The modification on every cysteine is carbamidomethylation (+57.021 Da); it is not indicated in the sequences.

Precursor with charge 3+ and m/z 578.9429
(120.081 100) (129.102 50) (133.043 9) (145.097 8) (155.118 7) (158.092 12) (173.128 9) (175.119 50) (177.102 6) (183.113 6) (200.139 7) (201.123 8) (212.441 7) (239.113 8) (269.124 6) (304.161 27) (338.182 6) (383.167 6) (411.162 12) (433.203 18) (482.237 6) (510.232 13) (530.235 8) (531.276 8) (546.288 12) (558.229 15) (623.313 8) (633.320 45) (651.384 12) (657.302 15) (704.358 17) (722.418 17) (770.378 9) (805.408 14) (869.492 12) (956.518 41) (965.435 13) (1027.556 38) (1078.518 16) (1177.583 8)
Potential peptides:
#1 FGDTHVLCTASLEER: 99%
Modifications: only the fixed ones
Formula: C73H115N21O26S
Error: +1.5 ppm
Explained intensity: 64%
Cleavages seen: 10 of 14
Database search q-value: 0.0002
Precursor neutral mass: 1733.807 Da
Order taken from the database: F1-H5
Assigned peaks:
y1 175.119
y2 304.161
y3 433.203
y4 546.288
y5 633.320
y6 704.358
y7 805.408
y8 965.435
y9 1078.518
y10 1177.583
b5 558.229
b6 657.302
b7 770.378
y1-NH3 158.092
a2 177.102
a5 530.235
internal SL-CO 173.128
internal SL-H2O 183.113
internal SL 201.123
internal TH 239.113
internal THV 338.182
internal GDTH 411.162
immonium F 120.081
immonium C(cam) 133.043

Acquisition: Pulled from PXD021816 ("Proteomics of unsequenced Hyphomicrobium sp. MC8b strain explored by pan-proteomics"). Taxon: Hyphomicrobium sp. MC8b. Conditions of this sample: strain: MC8b; material: cells; medium: mineral minimal medium; time: exponential phase; genome: PRJEB40967. Enzyme: trypsin. The instrument in this experiment was Q Exactive HF.